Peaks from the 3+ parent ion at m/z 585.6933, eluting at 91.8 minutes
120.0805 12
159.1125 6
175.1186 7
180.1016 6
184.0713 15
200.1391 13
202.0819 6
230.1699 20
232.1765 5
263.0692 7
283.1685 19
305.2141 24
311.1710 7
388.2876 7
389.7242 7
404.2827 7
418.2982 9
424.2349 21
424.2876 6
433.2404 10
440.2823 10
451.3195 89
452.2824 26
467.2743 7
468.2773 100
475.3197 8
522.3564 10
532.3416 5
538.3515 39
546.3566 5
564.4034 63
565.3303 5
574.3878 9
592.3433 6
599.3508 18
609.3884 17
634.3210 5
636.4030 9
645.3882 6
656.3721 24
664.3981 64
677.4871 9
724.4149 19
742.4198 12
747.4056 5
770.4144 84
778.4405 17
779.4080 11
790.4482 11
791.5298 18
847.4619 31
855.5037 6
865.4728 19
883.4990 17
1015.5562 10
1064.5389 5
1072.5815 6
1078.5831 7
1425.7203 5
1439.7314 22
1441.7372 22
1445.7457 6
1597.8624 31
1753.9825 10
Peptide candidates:
  (tmtpro)-YPVNSVNILK(tmtpro) (99%)
Formula: C69[13C]14H137N15[15N]4O21 | Mass error: -0.4 ppm | Bonds covered: 9 of 9 | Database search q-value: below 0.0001 | From protein: T-complex protein 1 subunit alpha (Tcp1, P11983) | Position in protein: 190-199 | Protein's organism: Mus musculus | Neutral mass: 1754.058 Da | Order not fixed by the main ion series: none
Assignments:
468.2773: b1
451.3195: y1
664.3981: b3
564.4034: y2
847.4619: b5-H2O
305.2141: tag ion
865.4728: b5
791.5298: y4
778.4405: b4
440.2823: a1
636.4030: a3
677.4871: y3
311.1710: internal PVN
1078.5831: b7
565.3303: b2

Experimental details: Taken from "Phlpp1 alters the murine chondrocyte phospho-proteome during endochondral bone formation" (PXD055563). Organism of origin: Mus musculus. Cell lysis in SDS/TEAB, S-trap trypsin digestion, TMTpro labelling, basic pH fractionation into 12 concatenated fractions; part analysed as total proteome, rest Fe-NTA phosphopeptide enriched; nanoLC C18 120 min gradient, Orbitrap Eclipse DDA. Conditions of this sample: material: chondrocytes; extract: total protein (unenriched); fraction: 05. The proteins underwent trypsin digestion.